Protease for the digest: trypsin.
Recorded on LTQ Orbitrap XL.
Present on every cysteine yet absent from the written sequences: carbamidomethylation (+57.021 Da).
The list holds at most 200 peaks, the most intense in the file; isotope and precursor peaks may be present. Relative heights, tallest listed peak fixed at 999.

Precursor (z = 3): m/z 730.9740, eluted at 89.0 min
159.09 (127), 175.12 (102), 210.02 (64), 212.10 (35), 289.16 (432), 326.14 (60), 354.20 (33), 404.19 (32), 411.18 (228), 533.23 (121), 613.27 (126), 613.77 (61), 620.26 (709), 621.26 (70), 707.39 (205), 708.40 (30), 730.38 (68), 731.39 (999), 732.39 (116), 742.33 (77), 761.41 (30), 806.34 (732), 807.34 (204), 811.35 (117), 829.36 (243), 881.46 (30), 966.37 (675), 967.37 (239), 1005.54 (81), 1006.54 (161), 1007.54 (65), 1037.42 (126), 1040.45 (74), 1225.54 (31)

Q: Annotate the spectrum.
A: y6+ at 806.34 | y5+ at 620.26 | y7+ at 966.37 | y2+ at 289.16 | b7+ at 829.36 | y7+ isotope at 967.37 | b3+ at 411.18 | y6+ isotope at 807.34 | imm(W) at 159.09 | y8+ at 1037.42 | b11++ at 613.27 | y4+ at 533.23 | b7-H2O+ at 811.35 | y1+ at 175.12 | b6+ at 742.33 | b9+ at 1040.45 | y5+ isotope at 621.26 | b11++ isotope at 613.77 | PNN internal at 326.14 | PN internal at 212.10 | y3+ at 404.19 | b11+ at 1225.54

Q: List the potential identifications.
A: LCHPYASPNNACWSEDNR
How sure: firm
Could also be: n/a

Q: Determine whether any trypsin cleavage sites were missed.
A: Zero missed sites.

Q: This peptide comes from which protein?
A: Glutamine synthetase (PP_4399, Q88EQ4), residues 276 to 293.

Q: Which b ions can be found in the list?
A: b3, b6, b7, b9 and b11.

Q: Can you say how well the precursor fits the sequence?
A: A theoretical m/z of 730.9742 puts the error at -0.3 ppm.